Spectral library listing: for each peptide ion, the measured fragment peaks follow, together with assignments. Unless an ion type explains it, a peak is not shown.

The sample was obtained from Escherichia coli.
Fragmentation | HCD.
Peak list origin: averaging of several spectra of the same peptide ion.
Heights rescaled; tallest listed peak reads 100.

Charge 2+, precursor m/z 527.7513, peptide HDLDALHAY
86.097 = 20 "imm L/I"
110.072 = 100 "imm H"
136.076 = 13 "imm Y"
157.134 = 2 "int. AL-28"
181.108 = 5 "int. HA-28"
182.081 = 5 "y1"
185.128 = 2 "int. AL"
187.071 = 2 "int. DA"
209.103 = 7 "int. HA"
251.150 = 2 "int. LH"
253.093 = 14 "b2"
253.117 = 3 "y2"
348.166 = 2 "b3-18"
366.177 = 2 "b3"
390.177 = 8 "y3"
401.695 = 11 "b7^2"
415.181 = 2 "int. DLDA"
437.214 = 4 "b8^2"
481.204 = 4 "b4"
552.241 = 9 "b5"
637.331 = 6 "a6"
647.314 = 2 "b6-18"
665.325 = 27 "b6"
917.435 = 2 "y8"
Match probability: 0.99

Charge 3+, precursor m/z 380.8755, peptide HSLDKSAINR
84.081 = 63 "imm K-17"
86.097 = 47 "imm L/I"
88.040 = 17 "imm D"
110.071 = 100 "imm H"
112.087 = 7 "imm R-17"
175.118 = 29 "y1"
225.097 = 17 "b2"
272.134 = 5 "y2-17"
289.160 = 11 "y2"
325.665 = 8 "b6-18^2"
338.180 = 5 "b3"
374.872 = 4 "p-18^3"
402.246 = 21 "y3"
453.208 = 12 "b4"
454.218 = 5 "b4 13C"
455.266 = 12 "y4-18"
473.281 = 18 "y4"
560.314 = 22 "y5"
Match probability: 0.99

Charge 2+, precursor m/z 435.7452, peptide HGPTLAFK
110.071 = 100 "imm H"
120.081 = 77 "imm F"
127.087 = 4 "int. GP-28"
129.102 = 41 "y1-18"
130.086 = 39 "y1-17"
147.113 = 48 "y1"
155.082 = 5 "int. GP"
167.093 = 15 "a2"
171.113 = 6 "int. PT-28"
181.097 = 7 "int. PT-18"
195.088 = 37 "b2"
197.129 = 4 "int. TL-18"
199.108 = 7 "int. PT"
215.139 = 7 "int. TL"
238.119 = 8 "int. GPT-18"
256.129 = 12 "int. GPT"
276.171 = 3 "y2-18"
294.181 = 27 "y2"
312.193 = 7 "int. PTL"
365.221 = 10 "y3"
369.215 = 3 "int. GPTL"
375.178 = 12 "b4-18"
383.229 = 7 "int. PTLA"
393.188 = 13 "b4"
478.275 = 11 "a5"
488.262 = 11 "b5-18"
506.272 = 23 "b5"
549.314 = 12 "a6"
559.300 = 8 "b6-18"
577.310 = 24 "b6"
676.405 = 5 "y6"
733.425 = 7 "y7"
Match probability: 0.99

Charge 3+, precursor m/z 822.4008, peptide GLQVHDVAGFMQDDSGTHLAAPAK
171.113 = 16 "b2"
200.139 = 8 "y2-18"
218.150 = 16 "y2"
253.093 = 16 "int. HD"
260.106 = 10 "int. MQ"
282.144 = 7 "b3-17"
299.171 = 55 "b3"
315.202 = 100 "y3"
386.239 = 38 "y4"
398.239 = 6 "b4"
457.276 = 29 "y5"
507.302 = 12 "a5"
535.298 = 16 "b5"
570.361 = 19 "y6"
650.324 = 27 "b6"
707.419 = 16 "y7"
749.393 = 28 "b7"
820.431 = 21 "b8"
865.487 = 15 "y9"
877.452 = 36 "b9"
952.522 = 18 "y10"
996.527 = 10 "a10"
1024.520 = 52 "b10"
1067.549 = 18 "y11"
1155.561 = 19 "b11"
1182.574 = 35 "y12"
1293.606 = 12 "y13-17"
1294.619 = 15 "y13-17 13C"
1310.629 = 15 "y13"
1441.671 = 7 "y14"
Match probability: 0.99

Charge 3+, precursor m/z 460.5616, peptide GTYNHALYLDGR
110.072 = 35 "imm H"
112.087 = 5 "imm R-17"
131.082 = 24 "a2"
136.076 = 100 "imm Y"
159.077 = 15 "b2"
175.119 = 26 "y1"
232.140 = 64 "y2"
347.167 = 31 "y3"
415.172 = 7 "int. YNH"
472.751 = 7 "y8^2"
623.314 = 24 "y5"
644.278 = 5 "b6"
736.398 = 17 "y6"
807.438 = 15 "y7"
Match probability: 0.99